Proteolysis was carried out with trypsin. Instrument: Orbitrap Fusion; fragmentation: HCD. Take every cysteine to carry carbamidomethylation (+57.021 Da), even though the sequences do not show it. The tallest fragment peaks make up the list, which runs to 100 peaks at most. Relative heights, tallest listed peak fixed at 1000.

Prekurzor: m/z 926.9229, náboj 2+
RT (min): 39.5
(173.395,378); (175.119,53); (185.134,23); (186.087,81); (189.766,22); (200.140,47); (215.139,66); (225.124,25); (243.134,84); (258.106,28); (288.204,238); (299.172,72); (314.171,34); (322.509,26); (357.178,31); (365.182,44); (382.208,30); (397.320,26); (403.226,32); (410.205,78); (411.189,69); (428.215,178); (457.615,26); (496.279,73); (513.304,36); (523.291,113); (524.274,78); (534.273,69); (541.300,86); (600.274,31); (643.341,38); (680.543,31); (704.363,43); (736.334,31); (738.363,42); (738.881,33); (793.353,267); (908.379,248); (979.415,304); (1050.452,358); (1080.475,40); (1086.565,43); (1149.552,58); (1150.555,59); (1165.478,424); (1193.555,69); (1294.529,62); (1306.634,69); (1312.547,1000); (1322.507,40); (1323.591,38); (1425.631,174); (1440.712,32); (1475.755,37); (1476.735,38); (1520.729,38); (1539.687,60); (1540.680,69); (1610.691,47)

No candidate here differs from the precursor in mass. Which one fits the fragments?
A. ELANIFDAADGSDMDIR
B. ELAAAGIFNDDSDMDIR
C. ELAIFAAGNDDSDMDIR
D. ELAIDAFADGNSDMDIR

A, namely ELANIFDAADGSDMDIR.

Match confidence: very high, 99%
Fragment assignments: y1 (175.12) | AN internal (186.09) | a2 (215.14) | b2-H2O (225.12) | b2 (243.13) | DAA internal (258.11) | y2 (288.20) | LAN internal (299.17) | b3 (314.17) | y3 (403.23) | b4-H2O (410.21) | b4-NH3 (411.19) | b4 (428.22) | a5 (513.30) | b5-H2O (523.29) | b5-NH3 (524.27) | y4 (534.27) | b5 (541.30) | y6 (736.33) | y7 (793.35) | y8 (908.38) | y9 (979.42) | y10 (1050.45) | y11 (1165.48) | y12-H2O (1294.53) | y12 (1312.55) | y13 (1425.63) | y14 (1539.69) | y14 isotope (1540.68)